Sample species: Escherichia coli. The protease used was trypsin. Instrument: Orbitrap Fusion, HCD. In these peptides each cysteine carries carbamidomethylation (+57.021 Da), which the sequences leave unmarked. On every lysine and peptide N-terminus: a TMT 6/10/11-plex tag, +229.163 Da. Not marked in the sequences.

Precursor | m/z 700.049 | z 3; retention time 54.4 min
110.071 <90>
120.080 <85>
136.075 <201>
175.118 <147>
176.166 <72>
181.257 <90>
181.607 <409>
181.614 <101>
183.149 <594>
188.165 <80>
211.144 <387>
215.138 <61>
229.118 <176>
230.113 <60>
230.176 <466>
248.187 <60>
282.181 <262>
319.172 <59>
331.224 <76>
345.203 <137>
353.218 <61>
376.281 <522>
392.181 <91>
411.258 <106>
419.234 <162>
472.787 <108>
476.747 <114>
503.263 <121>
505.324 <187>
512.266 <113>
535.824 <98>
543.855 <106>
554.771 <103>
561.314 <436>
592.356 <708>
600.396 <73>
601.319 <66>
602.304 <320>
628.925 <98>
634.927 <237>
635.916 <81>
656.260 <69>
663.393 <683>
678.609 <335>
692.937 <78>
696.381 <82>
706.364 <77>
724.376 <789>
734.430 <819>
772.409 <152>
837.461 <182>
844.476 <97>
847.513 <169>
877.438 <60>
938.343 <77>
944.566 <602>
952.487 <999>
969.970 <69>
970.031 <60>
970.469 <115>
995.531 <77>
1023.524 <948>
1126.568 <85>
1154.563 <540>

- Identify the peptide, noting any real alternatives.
  #1 TTEYIDAMPIAASEK	99%

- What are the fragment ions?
  136.075 = immonium Y; 183.149 = internal-PI-CO; 211.144 = internal-PI; 229.118 = internal-ID; 230.113 = internal-AAS; 282.181 = internal-PIA; 331.224 = b1; 353.218 = internal-PIAA; 376.281 = y1; 392.181 = internal-YID; 472.787 = y7^2+; 505.324 = y2; 561.314 = b3; 592.356 = y3; 663.393 = y4; 696.381 = a4; 706.364 = b4-H2O; 724.376 = b4; 734.430 = y5; 837.461 = b5; 847.513 = y6; 944.566 = y7; 952.487 = b6; 995.531 = a7; 1023.524 = b7; 1126.568 = a8; 1154.563 = b8

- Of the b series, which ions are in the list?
  b1, b3, b4, b5, b6, b7 and b8.

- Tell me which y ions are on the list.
  y1, y2, y3, y4, y5, y6 and y7.

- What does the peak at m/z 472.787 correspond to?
  Ion y7^2+ is the peak at m/z 472.787: the last 7 residues (PIAASEK), charge 2+.

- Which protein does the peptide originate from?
  Glucans biosynthesis glucosyltransferase H (mdoH, P62518), residues 4 to 18.